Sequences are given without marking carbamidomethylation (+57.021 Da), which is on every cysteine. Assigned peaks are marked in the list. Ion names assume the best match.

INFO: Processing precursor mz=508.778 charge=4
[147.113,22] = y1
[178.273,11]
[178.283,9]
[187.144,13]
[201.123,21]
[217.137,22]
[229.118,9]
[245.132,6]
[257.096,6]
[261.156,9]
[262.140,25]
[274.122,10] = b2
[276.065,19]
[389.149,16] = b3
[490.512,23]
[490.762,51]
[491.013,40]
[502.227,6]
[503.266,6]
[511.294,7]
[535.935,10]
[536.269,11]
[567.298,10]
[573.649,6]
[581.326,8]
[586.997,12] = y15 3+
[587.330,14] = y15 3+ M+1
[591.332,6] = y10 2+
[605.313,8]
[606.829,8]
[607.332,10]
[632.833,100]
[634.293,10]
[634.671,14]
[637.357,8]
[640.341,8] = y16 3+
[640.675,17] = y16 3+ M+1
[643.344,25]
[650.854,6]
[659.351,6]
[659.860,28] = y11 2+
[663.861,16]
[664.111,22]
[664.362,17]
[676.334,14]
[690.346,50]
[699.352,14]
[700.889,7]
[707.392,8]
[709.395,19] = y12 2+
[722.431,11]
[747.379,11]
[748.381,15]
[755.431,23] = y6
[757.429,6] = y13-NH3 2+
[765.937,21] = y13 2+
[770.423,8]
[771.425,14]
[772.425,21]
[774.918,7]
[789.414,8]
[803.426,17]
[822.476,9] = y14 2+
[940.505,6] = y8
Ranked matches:
1) LCDIIVHIQGQPFRAHK, probability 99%
Molecular formula: C91H146N28O23S; Theoretical neutral mass: 2031.0836 Da; Explained intensity: 22%; Cleavages seen: 10 of 16; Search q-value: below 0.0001; Neutral mass: 2031.083 Da

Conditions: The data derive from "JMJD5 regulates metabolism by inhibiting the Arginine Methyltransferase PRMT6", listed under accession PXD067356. Species listed for the study: Homo sapiens and Mus musculus. The sample: genotype: JMJD5 catalytically dead mutant. For digestion, trypsin was used. MS2 spectra: HCD, acquired on Orbitrap Fusion Lumos.